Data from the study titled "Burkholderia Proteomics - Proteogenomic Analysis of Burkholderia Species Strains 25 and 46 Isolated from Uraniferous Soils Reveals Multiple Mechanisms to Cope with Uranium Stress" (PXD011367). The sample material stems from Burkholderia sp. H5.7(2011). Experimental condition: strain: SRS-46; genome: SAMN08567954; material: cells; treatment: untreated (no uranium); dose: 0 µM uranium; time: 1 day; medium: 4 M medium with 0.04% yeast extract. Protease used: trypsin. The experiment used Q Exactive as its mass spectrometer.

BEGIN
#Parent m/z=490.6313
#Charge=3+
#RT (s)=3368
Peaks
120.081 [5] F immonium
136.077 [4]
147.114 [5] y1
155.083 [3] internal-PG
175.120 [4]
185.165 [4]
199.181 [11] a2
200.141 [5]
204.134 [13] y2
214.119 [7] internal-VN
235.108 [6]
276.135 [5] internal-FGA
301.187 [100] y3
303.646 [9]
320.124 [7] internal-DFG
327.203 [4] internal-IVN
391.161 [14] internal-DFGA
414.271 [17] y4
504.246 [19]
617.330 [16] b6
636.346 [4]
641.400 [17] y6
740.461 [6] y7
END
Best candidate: LLDFGAIVNLLPGK 99%
Molecular formula: C70H116N16O18 | Theoretical neutral mass: 1468.8654 Da | Error: +4.6 ppm | Intensity explained: 81% | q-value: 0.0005